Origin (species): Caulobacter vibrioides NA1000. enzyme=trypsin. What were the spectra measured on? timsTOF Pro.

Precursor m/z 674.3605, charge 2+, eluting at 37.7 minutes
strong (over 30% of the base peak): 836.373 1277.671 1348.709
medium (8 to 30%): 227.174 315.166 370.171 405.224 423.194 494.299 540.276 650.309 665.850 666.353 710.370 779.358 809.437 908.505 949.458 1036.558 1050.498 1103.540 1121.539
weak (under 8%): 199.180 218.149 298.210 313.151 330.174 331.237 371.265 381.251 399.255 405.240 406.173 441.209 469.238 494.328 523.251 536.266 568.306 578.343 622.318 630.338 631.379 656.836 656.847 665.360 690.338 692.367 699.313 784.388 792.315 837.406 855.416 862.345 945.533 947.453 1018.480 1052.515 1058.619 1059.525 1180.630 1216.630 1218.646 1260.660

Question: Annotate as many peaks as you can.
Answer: 405.224 -> y3, 536.266 -> y4, 650.309 -> y5, 779.358 -> y6, 836.373 -> y7, 949.458 -> y8, 1050.498 -> y9, 1121.539 -> y10, 227.174 -> b2, 298.210 -> b3, 399.255 -> b4, 1103.540 -> y10-H2O, 1216.630 -> y11-H2O, 381.251 -> b4-H2O, 494.328 -> b5-H2O, 199.180 -> a2, 371.265 -> a4, 665.360 -> precursor-H2O++, 665.850 -> precursor-NH3++, 666.353 -> precursor-NH3++ M+1

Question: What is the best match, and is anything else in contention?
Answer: LIATIGENMMVR (99%)

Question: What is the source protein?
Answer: Elongation factor Ts (tsf, B8GWS2), residues 132 to 143.

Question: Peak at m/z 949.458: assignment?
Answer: For m/z 949.458, the assignment is y8: the last 8 residues (IGENMMVR), charge 1+.

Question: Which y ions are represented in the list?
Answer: y3, y4, y5, y6, y7, y8, y9 and y10.